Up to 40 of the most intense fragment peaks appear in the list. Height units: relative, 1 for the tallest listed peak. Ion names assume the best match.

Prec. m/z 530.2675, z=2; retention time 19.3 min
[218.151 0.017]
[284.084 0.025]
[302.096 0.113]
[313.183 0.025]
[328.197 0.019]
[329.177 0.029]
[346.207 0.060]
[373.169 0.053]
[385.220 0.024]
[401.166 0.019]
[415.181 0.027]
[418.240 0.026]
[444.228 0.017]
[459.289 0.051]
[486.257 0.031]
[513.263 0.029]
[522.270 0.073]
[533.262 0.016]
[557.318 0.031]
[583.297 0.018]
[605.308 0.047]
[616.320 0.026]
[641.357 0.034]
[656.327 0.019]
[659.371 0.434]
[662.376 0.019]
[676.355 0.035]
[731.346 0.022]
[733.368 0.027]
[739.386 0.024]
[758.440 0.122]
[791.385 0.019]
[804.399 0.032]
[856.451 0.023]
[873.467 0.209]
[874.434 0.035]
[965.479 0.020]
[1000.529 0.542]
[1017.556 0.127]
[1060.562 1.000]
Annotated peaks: 218.151: y2 +AK | 346.207: y3 +Q | 459.289: y4 +I | 659.371: y6 +EA | 758.440: y7 +V | 873.467: y8 +D | 302.096: b3 +GED | 401.166: b4 +V | 328.197: y3-H2O | 641.357: y6-H2O | 284.084: b3-H2O | 373.169: a4 | 415.181: internal-DVEA
First choice: GEDVEAIQAK, very strong, 99%
Mods: none; Calculated monoisotopic mass: 1058.5244 Da; Intensity explained: 34%; Species: Caulobacter vibrioides; Precursor neutral mass: 1058.520 Da; Peptide ends: one end was not made by the enzyme

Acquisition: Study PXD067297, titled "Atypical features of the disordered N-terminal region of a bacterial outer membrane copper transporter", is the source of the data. Sample organism: Caulobacter vibrioides NA1000. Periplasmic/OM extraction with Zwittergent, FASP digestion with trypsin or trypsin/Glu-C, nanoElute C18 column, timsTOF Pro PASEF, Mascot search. The protein sample was treated with trypsin for digestion. The spectra were recorded on timsTOF Pro.